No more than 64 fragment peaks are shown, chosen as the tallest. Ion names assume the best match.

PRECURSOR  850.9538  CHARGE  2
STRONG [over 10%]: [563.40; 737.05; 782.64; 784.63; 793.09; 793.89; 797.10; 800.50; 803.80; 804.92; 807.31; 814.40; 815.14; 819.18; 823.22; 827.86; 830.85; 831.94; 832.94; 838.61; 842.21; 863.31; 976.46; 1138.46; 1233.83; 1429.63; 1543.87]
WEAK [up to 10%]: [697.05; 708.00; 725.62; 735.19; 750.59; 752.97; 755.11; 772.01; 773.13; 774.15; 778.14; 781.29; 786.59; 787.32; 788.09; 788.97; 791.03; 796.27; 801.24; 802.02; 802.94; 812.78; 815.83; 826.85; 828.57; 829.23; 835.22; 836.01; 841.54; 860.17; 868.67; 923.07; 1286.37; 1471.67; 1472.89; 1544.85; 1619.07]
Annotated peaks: nothing assigned
Call: unidentified

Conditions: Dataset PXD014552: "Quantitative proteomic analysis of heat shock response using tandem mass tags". Biological source: Saccharomyces cerevisiae. Yeast proteome changes during the heat shock response were quantified with TMT 2-plex labelling to assess the precision of peptide-level quantitation using multinotch MS3. Each labelled mix combines two conditions, was fractionated by basic-pH reversed-phase chromatography, and was analysed as a series of fractions; three such experiments were run. Conditions of this sample: run type: fraction series; method: TMT 2-plex, multinotch SPS-MS3, Orbitrap Fusion; fraction: fraction 20. Low-resolution MS/MS; allow 0.5 m/z on fragment masses.